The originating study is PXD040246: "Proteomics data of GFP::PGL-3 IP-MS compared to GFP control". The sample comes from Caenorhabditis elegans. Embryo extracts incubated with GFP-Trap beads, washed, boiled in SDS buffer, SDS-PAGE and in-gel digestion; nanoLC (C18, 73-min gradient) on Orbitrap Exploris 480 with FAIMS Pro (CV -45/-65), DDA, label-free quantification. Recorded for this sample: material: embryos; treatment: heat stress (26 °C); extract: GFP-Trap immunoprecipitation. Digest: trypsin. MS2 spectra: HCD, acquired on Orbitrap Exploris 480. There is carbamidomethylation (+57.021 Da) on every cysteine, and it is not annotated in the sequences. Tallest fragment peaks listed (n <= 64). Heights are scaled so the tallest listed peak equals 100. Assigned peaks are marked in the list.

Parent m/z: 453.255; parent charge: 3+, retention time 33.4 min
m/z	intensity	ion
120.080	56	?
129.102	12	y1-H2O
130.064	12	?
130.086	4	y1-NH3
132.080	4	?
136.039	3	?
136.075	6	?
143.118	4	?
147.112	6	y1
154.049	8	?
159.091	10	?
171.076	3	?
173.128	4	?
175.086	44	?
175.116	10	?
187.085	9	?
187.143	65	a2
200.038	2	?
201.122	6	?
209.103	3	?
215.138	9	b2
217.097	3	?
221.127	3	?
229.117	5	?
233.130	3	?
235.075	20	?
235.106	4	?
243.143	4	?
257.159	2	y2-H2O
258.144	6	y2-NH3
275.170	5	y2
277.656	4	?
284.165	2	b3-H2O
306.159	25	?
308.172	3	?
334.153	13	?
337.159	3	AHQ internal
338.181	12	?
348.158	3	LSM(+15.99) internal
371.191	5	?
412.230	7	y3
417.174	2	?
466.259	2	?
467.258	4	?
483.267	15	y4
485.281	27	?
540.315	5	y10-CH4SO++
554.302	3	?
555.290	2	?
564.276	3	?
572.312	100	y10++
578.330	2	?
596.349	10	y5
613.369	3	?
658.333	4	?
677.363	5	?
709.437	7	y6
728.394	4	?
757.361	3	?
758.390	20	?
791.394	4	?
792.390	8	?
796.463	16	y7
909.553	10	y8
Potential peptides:
#1 TLSM(+15.99)ISLIAHQK (prob. 99%)
Theoretical neutral mass: 1356.7435 Da | Backbone bonds with an ion: 9 of 11 | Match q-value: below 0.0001 | From protein: Transcription termination factor 2 (CELE_F54E12.2, G5EEW5) | Protein positions: 504-515 | Precursor neutral mass: 1356.743 Da | Residues the ladder does not order: T1-L2, S3-M4